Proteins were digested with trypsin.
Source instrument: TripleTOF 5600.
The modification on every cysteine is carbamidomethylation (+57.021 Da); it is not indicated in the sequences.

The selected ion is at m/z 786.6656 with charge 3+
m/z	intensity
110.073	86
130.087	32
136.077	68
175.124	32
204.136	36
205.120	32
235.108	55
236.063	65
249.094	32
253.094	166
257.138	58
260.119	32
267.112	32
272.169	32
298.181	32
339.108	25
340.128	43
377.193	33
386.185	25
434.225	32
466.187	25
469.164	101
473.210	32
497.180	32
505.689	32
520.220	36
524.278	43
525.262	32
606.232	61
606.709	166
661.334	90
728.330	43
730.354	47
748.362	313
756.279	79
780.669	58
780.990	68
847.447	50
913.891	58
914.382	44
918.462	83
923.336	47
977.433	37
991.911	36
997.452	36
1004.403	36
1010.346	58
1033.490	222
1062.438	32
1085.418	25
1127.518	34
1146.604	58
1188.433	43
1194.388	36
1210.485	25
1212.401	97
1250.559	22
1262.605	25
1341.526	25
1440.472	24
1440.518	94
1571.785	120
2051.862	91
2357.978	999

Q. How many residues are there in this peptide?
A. A total of 21 residues.

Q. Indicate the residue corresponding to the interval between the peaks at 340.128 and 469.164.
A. The gap amounts to 129.036; the matching residue is glutamate (E) at residue mass 129.043.

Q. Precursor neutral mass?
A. It is 2356.975 Da, since (m/z − 1.00728) × 3 gives that value.

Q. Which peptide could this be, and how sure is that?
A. DHSEHDSDSSDIDAVSHFTEK (confidence 99%)

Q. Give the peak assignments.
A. 110.073 [imm(H)]; 130.087 [y1-NH3]; 253.094 [b2]; 340.128 [b3]; 386.185 [int. HFT]; 469.164 [b4]; 524.278 [y4]; 606.232 [b5]; 606.709 [b11 2+]; 661.334 [y5]; 730.354 [y6-H2O]; 748.362 [y6]; 756.279 [b14 2+]; 780.669 [p-H2O 3+]; 780.990 [p-NH3 3+]; 847.447 [y7]; 918.462 [y8]; 1010.346 [b9]; 1033.490 [y9]; 1194.388 [b11-H2O]; 1212.401 [b11]; 1440.518 [b13]; 2357.978 [p]